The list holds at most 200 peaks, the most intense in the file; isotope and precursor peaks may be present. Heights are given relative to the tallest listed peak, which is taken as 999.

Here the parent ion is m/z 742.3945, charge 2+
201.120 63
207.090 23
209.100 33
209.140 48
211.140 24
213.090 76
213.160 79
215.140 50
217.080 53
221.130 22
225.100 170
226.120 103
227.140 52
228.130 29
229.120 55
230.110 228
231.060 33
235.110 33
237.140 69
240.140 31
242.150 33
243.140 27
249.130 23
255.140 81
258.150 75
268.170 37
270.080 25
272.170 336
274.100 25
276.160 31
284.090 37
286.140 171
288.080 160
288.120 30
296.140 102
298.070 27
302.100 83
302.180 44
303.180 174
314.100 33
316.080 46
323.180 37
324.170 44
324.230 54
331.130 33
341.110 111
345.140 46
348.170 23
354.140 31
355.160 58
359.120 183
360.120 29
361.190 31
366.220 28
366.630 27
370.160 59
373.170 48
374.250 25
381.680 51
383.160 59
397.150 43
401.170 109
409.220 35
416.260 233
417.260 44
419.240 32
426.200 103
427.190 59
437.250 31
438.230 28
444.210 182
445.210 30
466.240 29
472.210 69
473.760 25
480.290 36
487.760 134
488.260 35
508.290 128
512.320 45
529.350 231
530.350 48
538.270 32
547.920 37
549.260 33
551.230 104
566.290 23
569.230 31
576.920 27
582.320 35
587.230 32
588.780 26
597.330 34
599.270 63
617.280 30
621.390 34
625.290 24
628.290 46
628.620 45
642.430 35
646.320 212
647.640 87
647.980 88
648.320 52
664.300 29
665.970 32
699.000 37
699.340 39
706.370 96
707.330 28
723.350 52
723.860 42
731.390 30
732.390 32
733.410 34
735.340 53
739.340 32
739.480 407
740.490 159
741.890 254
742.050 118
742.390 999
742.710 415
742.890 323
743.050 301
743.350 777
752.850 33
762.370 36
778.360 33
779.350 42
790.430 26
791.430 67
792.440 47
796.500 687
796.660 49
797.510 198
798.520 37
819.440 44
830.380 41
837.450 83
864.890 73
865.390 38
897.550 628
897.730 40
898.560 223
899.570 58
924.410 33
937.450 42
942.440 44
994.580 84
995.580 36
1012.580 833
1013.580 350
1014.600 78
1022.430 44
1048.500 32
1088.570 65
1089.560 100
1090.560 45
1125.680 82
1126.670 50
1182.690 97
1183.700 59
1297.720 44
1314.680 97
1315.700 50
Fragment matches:
y2: 303.180
y3: 416.260
y4: 529.350
y5: 642.430
y6: 739.480
y7: 796.500
y8: 897.550
y9: 1012.580
y10: 1125.680
y11: 1182.690
y12: 1297.720
b3: 302.100
b4: 359.120
b5: 472.210
b6: 587.230
y4-NH3: 512.320
y9-H2O: 994.580
b3-H2O: 284.090
b4-H2O: 341.110
b6-H2O: 569.230
a3: 274.100
a5: 444.210
precursor²⁺: 742.390
internal LD: 229.120
internal DD: 231.060
internal LQ: 242.150
internal DGL: 286.140
internal PIL: 324.230
internal DDGL: 401.170
b4 M+1: 360.120
y3 M+1: 417.260
a5 M+1: 445.210
y4 M+1: 530.350
y6 M+1: 740.490
precursor²⁺ M+1: 742.890
y7 M+1: 797.510
y7 M+2: 798.520
y8 M+1: 898.560
y8 M+2: 899.570
y9-H2O M+1: 995.580
y9 M+1: 1013.580
y11 M+1: 1183.700
Peptide call: ADDGLDTGPILLQR (prob. 99%)
Mods: none; Calculated monoisotopic mass: 1482.7678 Da; Mass error: +4.5 ppm; Bond coverage: 11 of 13; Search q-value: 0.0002; Observed mass: 1482.774 Da; Termini: one end was not made by the enzyme

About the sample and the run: Sample origin: Rattus norvegicus. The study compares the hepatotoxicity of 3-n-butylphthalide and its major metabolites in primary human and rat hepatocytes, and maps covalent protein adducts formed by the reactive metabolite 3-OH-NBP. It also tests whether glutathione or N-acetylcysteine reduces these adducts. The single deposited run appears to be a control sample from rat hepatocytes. Proteins were subjected to digestion with trypsin. Data acquired on Q Exactive HF-X.